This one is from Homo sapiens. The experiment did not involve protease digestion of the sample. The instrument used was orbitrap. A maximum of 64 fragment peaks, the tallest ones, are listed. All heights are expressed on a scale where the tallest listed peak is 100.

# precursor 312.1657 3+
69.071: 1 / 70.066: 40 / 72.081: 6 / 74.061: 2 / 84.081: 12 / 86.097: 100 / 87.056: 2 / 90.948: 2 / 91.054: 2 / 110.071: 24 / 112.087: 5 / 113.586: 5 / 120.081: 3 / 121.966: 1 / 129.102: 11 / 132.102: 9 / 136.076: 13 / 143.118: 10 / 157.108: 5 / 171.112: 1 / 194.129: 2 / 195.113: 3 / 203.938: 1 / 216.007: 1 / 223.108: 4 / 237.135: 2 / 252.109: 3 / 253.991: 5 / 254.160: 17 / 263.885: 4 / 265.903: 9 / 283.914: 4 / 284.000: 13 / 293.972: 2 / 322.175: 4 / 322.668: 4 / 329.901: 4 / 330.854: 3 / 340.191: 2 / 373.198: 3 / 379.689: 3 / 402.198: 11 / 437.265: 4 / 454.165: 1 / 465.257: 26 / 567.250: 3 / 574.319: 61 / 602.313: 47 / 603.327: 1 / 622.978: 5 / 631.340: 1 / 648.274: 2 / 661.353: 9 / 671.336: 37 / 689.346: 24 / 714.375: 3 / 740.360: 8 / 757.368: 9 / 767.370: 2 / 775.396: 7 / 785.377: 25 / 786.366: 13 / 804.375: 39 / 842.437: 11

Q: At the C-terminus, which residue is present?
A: L/I (leucine or isoleucine).

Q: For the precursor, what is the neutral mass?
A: 933.475 Da, calculated as (m/z − 1.00728) × 3.

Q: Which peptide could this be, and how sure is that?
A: {"RPPGGHSNL": 0.95}

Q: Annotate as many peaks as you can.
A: imm(P) (70.066), imm(L/I) (86.097), imm(N) (87.056), imm(H) (110.071), imm(R-NH3) (112.087), y1 (132.102), PP internal (195.113), b2-NH3 (237.135), GGH internal (252.109), b2 (254.160), b8^2 (402.198), b5 (465.257), y6-NH3 (567.250), a6 (574.319), b6 (602.313), a7 (661.353), b7-H2O (671.336), b7 (689.346), b8-H2O (785.377), b8-NH3 (786.366)

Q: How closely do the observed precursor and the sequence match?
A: Theoretical m/z = 312.1666, thus error = -3.0 ppm.

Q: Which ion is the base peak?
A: The ion at m/z 86.097 is imm(L/I), corresponding to the immonium ion of leucine or isoleucine.

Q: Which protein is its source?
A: Scm-like with four MBT domains protein 1 (SFMBT1, Q9UHJ3), residues 649 to 657.